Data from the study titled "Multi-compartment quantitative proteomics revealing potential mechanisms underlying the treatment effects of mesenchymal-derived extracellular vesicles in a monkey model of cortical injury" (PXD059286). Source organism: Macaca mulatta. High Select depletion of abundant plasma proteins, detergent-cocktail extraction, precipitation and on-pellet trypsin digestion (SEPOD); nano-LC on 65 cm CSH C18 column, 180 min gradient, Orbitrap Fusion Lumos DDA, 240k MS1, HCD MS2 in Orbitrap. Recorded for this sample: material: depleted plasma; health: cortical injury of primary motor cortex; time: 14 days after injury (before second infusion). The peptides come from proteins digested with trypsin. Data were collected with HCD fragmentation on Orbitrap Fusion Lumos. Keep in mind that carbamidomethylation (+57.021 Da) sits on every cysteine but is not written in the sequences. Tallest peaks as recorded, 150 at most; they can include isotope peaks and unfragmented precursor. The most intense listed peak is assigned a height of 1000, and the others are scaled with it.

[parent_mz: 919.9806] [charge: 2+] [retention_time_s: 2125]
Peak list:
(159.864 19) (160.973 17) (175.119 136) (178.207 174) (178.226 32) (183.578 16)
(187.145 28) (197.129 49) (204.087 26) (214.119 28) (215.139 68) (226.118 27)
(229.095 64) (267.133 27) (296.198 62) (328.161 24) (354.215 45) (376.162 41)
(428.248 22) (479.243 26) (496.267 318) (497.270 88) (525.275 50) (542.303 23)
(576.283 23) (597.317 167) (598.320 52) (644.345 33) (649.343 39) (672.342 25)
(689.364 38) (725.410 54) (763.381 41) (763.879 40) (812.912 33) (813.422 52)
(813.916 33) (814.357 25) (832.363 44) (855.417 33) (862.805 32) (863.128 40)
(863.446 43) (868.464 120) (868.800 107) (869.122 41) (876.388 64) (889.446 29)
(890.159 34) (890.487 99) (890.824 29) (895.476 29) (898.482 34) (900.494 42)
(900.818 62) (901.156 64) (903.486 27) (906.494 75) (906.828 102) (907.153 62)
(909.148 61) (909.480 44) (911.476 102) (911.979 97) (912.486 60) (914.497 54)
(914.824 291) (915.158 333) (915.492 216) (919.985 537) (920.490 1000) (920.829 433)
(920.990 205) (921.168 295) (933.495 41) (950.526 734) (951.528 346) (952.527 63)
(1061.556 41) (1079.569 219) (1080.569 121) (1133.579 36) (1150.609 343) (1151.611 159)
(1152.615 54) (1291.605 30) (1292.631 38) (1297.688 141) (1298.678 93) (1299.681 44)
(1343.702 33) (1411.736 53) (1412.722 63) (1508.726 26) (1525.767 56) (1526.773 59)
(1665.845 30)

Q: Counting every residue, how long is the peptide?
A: Length: 16 residues.

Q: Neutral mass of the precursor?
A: First m/z − 1.00728, then × 2: 1837.947 Da.

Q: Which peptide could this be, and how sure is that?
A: LTVNNFAEPQKTPSHR
ID confidence: confident

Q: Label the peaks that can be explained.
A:
y1	175.119
a2	187.145
b2-H2O	197.129
VN internal	214.119
b2	215.139
NN internal	229.095
b3-H2O	296.198
PQK internal	354.215
NNF internal	376.162
b4	428.248
y4-NH3	479.243
y4	496.267
y4 isotope	497.270
b5-NH3	525.275
b5	542.303
y5	597.317
y5 isotope	598.320
y11++	649.343
b12++	672.342
b6	689.364
y6	725.410
y13++	763.381
y13++ isotope	763.879
y14++	812.912
y15++	863.446
b8	889.446
prec-NH3++	911.476
prec-NH3++ isotope	911.979
prec-NH3++ 2nd isotope	912.486
prec++	919.985
prec++ isotope	920.490
prec++ 2nd isotope	920.990
y8-NH3	933.495
y8	950.526
y8 isotope	951.528
y8 2nd isotope	952.527
y9-H2O	1061.556
y9	1079.569
y9 isotope	1080.569
y10-NH3	1133.579
y10	1150.609
y10 isotope	1151.611
y10 2nd isotope	1152.615
y11	1297.688
b12	1343.702
y12	1411.736
y13-NH3	1508.726
y13	1525.767
y13 isotope	1526.773

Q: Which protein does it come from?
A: Coagulation factor V (EGK_01948, G7MFA4), residues 791 to 806; it is shared, with other genes numbering 1.

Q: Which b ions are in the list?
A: b2, b4, b5, b6, b8 and b12.